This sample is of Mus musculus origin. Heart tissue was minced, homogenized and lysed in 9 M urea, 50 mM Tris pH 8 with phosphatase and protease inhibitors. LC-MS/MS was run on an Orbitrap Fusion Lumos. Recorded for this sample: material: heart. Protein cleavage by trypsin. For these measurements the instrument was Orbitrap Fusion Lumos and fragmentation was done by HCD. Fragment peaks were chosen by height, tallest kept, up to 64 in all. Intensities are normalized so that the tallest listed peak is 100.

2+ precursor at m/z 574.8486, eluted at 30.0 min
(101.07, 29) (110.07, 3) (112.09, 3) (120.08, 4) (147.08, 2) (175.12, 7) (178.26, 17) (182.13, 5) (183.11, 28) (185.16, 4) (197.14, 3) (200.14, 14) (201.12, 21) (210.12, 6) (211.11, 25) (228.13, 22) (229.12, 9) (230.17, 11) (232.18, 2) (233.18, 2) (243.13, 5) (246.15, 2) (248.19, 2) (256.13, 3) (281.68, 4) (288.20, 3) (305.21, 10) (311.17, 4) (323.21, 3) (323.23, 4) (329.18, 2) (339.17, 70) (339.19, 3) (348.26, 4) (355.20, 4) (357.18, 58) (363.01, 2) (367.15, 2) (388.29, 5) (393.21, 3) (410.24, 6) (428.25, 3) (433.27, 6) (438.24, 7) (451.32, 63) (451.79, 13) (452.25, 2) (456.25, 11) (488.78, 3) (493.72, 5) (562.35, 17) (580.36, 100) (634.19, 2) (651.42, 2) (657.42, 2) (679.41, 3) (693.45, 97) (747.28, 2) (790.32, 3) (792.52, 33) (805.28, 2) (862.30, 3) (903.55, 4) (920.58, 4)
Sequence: EVQVIEK[TMTpro]
ID confidence: almost certain
Could also be: none
Modified residues: a TMTpro tag on K7
Molecular formula: C45[13C]7H90N10[15N]2O16
Calculated mass: 1147.6773 Da
Error: +4.6 ppm
Protein: Titin (Ttn, A2ASS6)
Location: 3161-3167
Taxon: Mus musculus
Fragment assignments:
(101.07, 29)[Q immonium] (110.07, 3)[?] (112.09, 3)[?] (120.08, 4)[?] (147.08, 2)[?] (175.12, 7)[?] (178.26, 17)[?] (182.13, 5)[?] (183.11, 28)[?] (185.16, 4)[?] (197.14, 3)[?] (200.14, 14)[internal VQ-CO] (201.12, 21)[a2] (210.12, 6)[?] (211.11, 25)[b2-H2O] (228.13, 22)[internal VQ] (229.12, 9)[b2] (230.17, 11)[?] (232.18, 2)[?] (233.18, 2)[?] (243.13, 5)[internal IE] (246.15, 2)[?] (248.19, 2)[?] (256.13, 3)[?] (281.68, 4)[?] (288.20, 3)[?] (305.21, 10)[cleaved tag] (311.17, 4)[?] (323.21, 3)[?] (323.23, 4)[?] (329.18, 2)[a3] (339.17, 70)[b3-H2O] (339.19, 3)[?] (348.26, 4)[?] (355.20, 4)[?] (357.18, 58)[b3] (363.01, 2)[?] (367.15, 2)[?] (388.29, 5)[?] (393.21, 3)[?] (410.24, 6)[?] (428.25, 3)[a4] (433.27, 6)[?] (438.24, 7)[b4-H2O] (451.32, 63)[y1] (451.79, 13)[y5-H2O++] (452.25, 2)[?] (456.25, 11)[b4] (488.78, 3)[?] (493.72, 5)[?] (562.35, 17)[y2-H2O] (580.36, 100)[y2] (634.19, 2)[?] (651.42, 2)[?] (657.42, 2)[?] (679.41, 3)[?] (693.45, 97)[y3] (747.28, 2)[?] (790.32, 3)[?] (792.52, 33)[y4] (805.28, 2)[?] (862.30, 3)[?] (903.55, 4)[y5-NH3] (920.58, 4)[y5]